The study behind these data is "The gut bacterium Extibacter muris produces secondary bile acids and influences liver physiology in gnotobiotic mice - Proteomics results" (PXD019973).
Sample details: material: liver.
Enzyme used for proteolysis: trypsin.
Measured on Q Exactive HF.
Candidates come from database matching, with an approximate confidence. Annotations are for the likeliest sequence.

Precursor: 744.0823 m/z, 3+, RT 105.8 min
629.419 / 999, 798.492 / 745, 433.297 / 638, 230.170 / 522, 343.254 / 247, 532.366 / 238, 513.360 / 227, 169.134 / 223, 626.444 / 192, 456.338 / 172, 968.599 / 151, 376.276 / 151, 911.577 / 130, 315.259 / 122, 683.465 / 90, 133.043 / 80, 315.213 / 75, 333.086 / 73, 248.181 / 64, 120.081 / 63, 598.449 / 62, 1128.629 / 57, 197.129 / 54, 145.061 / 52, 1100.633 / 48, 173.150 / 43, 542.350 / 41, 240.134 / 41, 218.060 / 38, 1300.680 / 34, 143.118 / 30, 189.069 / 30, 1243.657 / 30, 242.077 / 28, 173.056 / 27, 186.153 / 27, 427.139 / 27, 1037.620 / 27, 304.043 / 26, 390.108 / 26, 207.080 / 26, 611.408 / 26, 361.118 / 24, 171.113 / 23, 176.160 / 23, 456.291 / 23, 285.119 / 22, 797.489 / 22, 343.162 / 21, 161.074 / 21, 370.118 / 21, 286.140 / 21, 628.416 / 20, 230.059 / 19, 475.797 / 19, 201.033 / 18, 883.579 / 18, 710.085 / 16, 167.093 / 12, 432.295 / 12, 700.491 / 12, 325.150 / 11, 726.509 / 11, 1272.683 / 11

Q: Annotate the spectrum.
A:
ion	m/z
y1 +K[TMT6plex]	376.276
y2 +G	433.297
y3 +V	532.366
y4 +P	629.419
y4^2	315.213
b1 +[TMT6plex]-I	343.254
b2 +L	456.338
b3 +G	513.360
b4 +L	626.444
b5 +G	683.465
b6 +D	798.492
b7 +L	911.577
b8 +G	968.599
b9 +C[Carbamidomethyl]	1128.629
b10 +N[Deamidated]	1243.657
b11 +G	1300.680
y4-18	611.408
a1	315.259
a4	598.449
a7	883.579
a9	1100.633
a11	1272.683
LG-28 internal	143.118
GD-28 internal	145.061
GM-28 internal	161.074
PV-28 internal	169.134
LG internal	171.113
GD internal	173.056
GM internal	189.069
PV internal	197.129
GC[Carbamidomethyl] internal	218.060
LGD internal	286.140
GC[Carbamidomethyl]N[Deamidated] internal	333.086
GLGD internal	343.162
N[Deamidated]GMG internal	361.118
GC[Carbamidomethyl]N[Deamidated]G internal	390.108
immonium C(cam)	133.043
cleaved tag	230.170

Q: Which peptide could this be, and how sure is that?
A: [TMT6plex]-ILGLGDLGC[Carbamidomethyl]N[Deamidated]GMGIPVGK[TMT6plex]
ID confidence: 98%

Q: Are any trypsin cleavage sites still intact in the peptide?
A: Missed sites: 0.

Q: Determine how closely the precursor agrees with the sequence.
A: Theoretical m/z = 744.0828, thus error = -0.7 ppm.

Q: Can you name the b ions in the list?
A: b1, b2, b3, b4, b5, b6, b7, b8, b9, b10 and b11.